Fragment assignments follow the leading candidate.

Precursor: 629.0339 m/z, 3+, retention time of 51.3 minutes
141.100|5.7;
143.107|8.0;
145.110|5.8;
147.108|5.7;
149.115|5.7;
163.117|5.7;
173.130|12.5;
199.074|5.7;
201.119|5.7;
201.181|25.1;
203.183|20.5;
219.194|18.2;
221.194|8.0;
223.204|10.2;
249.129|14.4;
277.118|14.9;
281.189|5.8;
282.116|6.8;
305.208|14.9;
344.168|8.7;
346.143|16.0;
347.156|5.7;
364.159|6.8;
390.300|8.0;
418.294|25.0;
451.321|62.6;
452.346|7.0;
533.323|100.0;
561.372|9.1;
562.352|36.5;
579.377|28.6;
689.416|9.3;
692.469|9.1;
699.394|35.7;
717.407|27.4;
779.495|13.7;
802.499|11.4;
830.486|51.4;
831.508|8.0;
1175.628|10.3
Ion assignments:
ion	m/z
y1	451.321
y2	579.377
y3	692.469
y4	779.495
b1	418.294
b2	533.323
b4	717.407
b5	830.486
y2-NH3	562.352
b4-H2O	699.394
b8-H2O	1175.628
a1	390.300
a4	689.416
a5	802.499
int(FE)	277.118
Putative peptide: [+304.2054]-LDPSIFESLQK[+304.2054]
Confidence: very strong
Other candidates: none
Molecular formula: C72[13C]14H141N19[15N]2O25
Theoretical neutral mass: 1884.0818 Da
Bond coverage: 8 of 10
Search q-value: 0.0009
Protein: RuvB-like 1 (RUVBL1, Q9Y265)
Protein positions: 172-182
Residues the ladder does not order: P3-S4, F6-E7

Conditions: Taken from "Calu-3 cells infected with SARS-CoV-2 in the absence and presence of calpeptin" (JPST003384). The origin of the sample is Homo sapiens. Recorded for this sample: strain: Calu-3; material: cells. The proteins had been digested by trypsin. The data come from TripleTOF 5600.